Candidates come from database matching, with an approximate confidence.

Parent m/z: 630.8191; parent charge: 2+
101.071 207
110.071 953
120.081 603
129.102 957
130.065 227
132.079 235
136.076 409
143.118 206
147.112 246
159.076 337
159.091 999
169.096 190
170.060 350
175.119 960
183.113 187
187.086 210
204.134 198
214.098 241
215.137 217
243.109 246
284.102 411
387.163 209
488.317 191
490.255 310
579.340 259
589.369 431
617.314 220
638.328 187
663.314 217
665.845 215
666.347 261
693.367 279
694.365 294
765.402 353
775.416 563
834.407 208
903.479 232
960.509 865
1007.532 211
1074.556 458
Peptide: WNGQE(+57.02)TTLVR
Est. probability: 0.90
Other contenders: -
PTMs: carbamidomethylation on E5; Formula: C54H85N17O18; Calculated monoisotopic mass: 1259.6258 Da; Backbone bonds with an ion: 7 of 9; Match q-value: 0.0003; Protein: Fatty acid binding protein 3 (FABP3, F6Q6W4); Measured neutral mass: 1259.624 Da; Residues the ladder does not order: T7-V9
Marked peaks: {"immonium Q": 101.071, "immonium W": 159.091, "y1": 175.119, "b2-NH3": 284.102, "y4": 488.317, "y5": 589.369, "y6": 775.416, "y7": 903.479, "y8": 960.509, "y9": 1074.556}

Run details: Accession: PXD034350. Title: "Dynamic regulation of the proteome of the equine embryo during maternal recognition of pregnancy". Species of origin: Equus caballus. Experimental condition: material: embryo (conceptus). Digestion of the proteins employed trypsin. Instrument: Q Exactive HF, HCD.